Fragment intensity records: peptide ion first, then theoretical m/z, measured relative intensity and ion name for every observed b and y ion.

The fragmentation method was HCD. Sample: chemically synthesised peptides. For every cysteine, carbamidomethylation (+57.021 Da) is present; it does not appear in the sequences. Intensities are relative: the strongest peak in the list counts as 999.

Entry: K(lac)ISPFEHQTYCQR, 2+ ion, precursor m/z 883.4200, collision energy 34
175.12 999 y1
303.18 163 y2
314.21 484 b2
401.24 872 b3
1039.52 89 b8

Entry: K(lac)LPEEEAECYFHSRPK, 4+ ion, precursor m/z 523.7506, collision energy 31
147.11 464 y1
244.17 590 y2
270.66 37 b4²⁺
312.17 123 y7³⁺
312.68 110 y5²⁺
314.21 999 b2
335.18 38 b5²⁺
386.22 783 y6²⁺
400.27 156 y3
411.26 496 b3
432.20 15 y10³⁺
467.75 296 y7²⁺
487.30 566 y4
518.23 22 y12³⁺
540.30 437 b4
624.36 519 y5
631.29 767 y15³⁺
647.80 93 y10²⁺
649.30 232 b15³⁺
669.35 380 b5
771.43 504 y6
798.39 240 b6
846.86 6 b13²⁺
869.43 29 b7
934.49 262 y7

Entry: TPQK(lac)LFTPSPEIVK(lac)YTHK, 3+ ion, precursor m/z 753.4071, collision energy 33
147.11 300 y1
199.11 371 b2
284.17 209 y2
385.22 220 y3
394.22 97 b6²⁺
444.74 128 b7²⁺
527.28 396 b4
548.28 300 y4
585.31 109 b10²⁺
593.83 934 y9²⁺
637.34 108 y10²⁺
640.37 485 b5
685.87 237 y11²⁺
736.39 143 y12²⁺
748.40 780 y5
787.43 452 b6
847.47 824 y6
888.48 634 b7
960.55 735 y7
1072.57 166 b9
1089.59 257 y8
1186.65 999 y9
1273.68 191 y10
1370.73 285 y11

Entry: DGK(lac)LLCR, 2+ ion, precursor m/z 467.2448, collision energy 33
173.06 117 b2
175.12 523 y1
300.17 152 b5²⁺
373.17 999 b3
409.73 108 y6²⁺
486.26 43 b4
599.34 655 b5
818.46 203 y6

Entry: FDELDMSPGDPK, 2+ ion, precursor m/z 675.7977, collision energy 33
147.11 335 y1
244.17 956 y2
263.10 532 b2
359.19 999 y3
392.15 300 b3
416.21 71 y4
513.27 393 y5
600.30 311 y6
731.34 136 y7
846.37 158 y8

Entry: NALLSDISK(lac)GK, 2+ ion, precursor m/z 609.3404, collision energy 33
147.11 173 y1
186.09 644 b2
204.13 165 y2
299.17 959 b3
404.25 297 y3
412.26 33 b4
491.28 440 y4
604.37 270 y5
719.39 251 y6
806.43 999 y7
919.51 880 y8
1032.59 316 y9
1103.63 24 y10

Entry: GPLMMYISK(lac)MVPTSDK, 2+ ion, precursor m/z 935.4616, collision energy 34
147.11 45 y1
155.08 242 b2
262.14 27 y2
268.17 296 b3
349.17 95 y3
399.21 93 b4
450.22 52 y4
530.25 44 b5
547.27 999 y5
547.27 999 b9²⁺
646.34 134 y6
662.33 15 b11²⁺
693.31 37 b6
736.36 33 y12²⁺
777.38 85 y7
806.39 31 b7
906.95 31 y15²⁺
977.50 80 y8
1064.53 227 y9
1177.61 131 y10
1471.72 233 y12
1602.76 34 y13

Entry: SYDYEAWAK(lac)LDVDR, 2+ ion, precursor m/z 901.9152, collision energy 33
175.12 976 y1
251.10 608 b2
290.15 134 y2
366.13 780 b3
389.21 307 y3
504.24 347 y4
617.33 254 y5
817.44 705 y6
888.48 986 y7
1074.56 999 y8
1145.59 867 y9
1274.64 420 y10
1437.70 231 y11
1552.73 190 y12

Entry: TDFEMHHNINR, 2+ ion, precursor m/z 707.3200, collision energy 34
175.12 264 y1
217.08 236 b2
289.16 124 y2
327.18 97 y5²⁺
364.15 162 b3
395.71 325 y6²⁺
402.25 91 y3
461.23 138 y7²⁺
493.19 273 b4
516.29 375 y4
599.28 272 y9²⁺
653.35 999 y5
790.41 570 y6
921.45 273 y7
1050.49 146 y8
1197.56 81 y9

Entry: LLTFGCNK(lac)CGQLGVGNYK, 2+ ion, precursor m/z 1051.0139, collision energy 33
147.11 173 y1
227.18 409 b2
310.18 352 y2
328.22 323 b3
424.22 236 y3
481.24 999 y4
580.31 198 y5
637.33 918 y6
750.41 566 y7
878.47 71 y8
935.49 539 y9

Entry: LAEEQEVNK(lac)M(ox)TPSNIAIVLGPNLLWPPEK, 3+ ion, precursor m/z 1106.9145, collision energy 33
147.11 29 y1
185.13 70 b2
276.16 19 y2
314.17 49 b3
373.21 159 y3
443.21 36 b4
470.26 999 y4
571.27 42 b5
630.79 5 b10²⁺
656.34 107 y5
681.32 6 b11²⁺
700.31 77 b6
769.42 21 y6
799.38 89 b7
830.38 9 b14²⁺
882.51 11 y7
886.92 73 b15²⁺
913.43 34 b8
1093.60 112 y9
1113.54 63 b9
1150.63 212 y10
1260.58 34 b10
1263.71 81 y11
1361.63 48 b11
1362.78 36 y12
1475.86 26 y13
1546.90 25 y14
1772.84 9 b15

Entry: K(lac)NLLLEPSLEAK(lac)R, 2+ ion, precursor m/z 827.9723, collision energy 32
175.12 233 y1
315.17 619 b2
375.24 15 y2
428.25 745 b3
446.27 156 y3
541.33 193 b4
654.42 47 b5
688.40 13 y5
775.43 43 y6
872.48 999 y7
1001.53 421 y8
1114.61 362 y9
1227.69 165 y10
1340.78 175 y11
1454.82 44 y12